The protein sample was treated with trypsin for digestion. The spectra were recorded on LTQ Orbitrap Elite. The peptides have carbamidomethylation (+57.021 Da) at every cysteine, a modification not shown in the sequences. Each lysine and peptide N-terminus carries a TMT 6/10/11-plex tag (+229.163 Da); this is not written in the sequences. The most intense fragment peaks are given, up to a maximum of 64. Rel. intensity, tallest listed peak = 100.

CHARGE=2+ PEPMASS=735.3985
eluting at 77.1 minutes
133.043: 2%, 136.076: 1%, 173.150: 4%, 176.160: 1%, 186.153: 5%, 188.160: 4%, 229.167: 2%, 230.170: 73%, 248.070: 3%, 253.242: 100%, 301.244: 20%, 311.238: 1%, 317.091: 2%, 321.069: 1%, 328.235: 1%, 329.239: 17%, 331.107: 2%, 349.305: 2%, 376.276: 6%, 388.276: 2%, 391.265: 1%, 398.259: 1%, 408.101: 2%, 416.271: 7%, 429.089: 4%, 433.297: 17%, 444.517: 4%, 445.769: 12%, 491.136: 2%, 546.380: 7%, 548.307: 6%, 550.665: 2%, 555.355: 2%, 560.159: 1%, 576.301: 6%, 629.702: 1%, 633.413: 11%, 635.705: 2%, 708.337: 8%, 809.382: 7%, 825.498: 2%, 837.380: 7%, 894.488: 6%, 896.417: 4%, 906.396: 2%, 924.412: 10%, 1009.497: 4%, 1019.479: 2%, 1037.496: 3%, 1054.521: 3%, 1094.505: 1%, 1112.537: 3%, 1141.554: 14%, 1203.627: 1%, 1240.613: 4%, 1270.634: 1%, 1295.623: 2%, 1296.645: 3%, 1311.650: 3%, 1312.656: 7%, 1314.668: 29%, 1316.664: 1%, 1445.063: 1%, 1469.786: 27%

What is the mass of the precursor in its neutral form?
1468.782 Da, from (m/z − 1.00728) × 2.

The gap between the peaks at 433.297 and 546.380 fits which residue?
The separation is 113.083, consistent with leucine or isoleucine (L/I) at residue mass 113.084.

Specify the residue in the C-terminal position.
Lysine [K].

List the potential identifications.
  VSCCTSLGK (very high)

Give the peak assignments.
- imm(C(cam)), 133.043
- whole tag, 230.170
- a1, 301.244
- b1, 329.239
- y1, 376.276
- a2, 388.276
- b2-H2O, 398.259
- internal SCC, 408.101
- b2, 416.271
- y2, 433.297
- y3, 546.380
- a3, 548.307
- b3, 576.301
- y4, 633.413
- a5, 809.382
- b5, 837.380
- y6, 894.488
- a6, 896.417
- b6-H2O, 906.396
- b6, 924.412
- a7, 1009.497
- b7-H2O, 1019.479
- b7, 1037.496
- y7, 1054.521
- y8, 1141.554
- precursor, 1469.786

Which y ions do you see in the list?
y1, y2, y3, y4, y6, y7 and y8.